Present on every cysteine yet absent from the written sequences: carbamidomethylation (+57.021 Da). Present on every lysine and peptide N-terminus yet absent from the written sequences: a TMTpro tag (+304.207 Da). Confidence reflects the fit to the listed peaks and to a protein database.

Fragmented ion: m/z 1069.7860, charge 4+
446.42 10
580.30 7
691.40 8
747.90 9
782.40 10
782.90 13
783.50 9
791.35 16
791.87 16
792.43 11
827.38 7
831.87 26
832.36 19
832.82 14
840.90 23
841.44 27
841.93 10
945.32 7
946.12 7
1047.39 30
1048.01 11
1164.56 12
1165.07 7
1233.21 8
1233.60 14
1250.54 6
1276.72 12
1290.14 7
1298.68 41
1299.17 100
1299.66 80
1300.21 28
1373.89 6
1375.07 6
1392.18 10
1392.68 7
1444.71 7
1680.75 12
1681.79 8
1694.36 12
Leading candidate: RSLDDSGEGCLSVPTAYAPLARPDYAEVTGQDEK
Confidence: highly likely
Other candidates: none
Modifications: only the fixed ones; Chemical formula: C171[13C]14H293N45[15N]4O64S; Matched intensity: 33%; Bond coverage: 11 of 33; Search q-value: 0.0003; Organism: Streptomyces formicae; Order taken from the database: R1-D5, S6-E8, G9-C10, T15-A18, P19-A21, R22-D24, Y25-D32, E33-K34
Annotation:
446.42: b5(2+)
580.30: y2
691.40: b10(2+)
747.90: b11(2+)
791.87: b12(2+)
840.90: b13(2+)
945.32: b24(3+)
1047.39: y16(2+)
1048.01: b17-18(2+)
1164.56: b8
1233.60: b21(2+)
1250.54: y20(2+)
1298.68: y21(2+)
1392.18: y23(2+)
1680.75: b13
1681.79: b13 M+1

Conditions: The sample originates from Streptomyces formicae. Sample details: material: whole-cell biomass; medium: SFM agar; time: 5 days growth. Proteins were subjected to digestion with trypsin. The instrument in this experiment was Orbitrap Eclipse; ions were fragmented by CID. The fragment scans are low resolution (about ±0.5 m/z).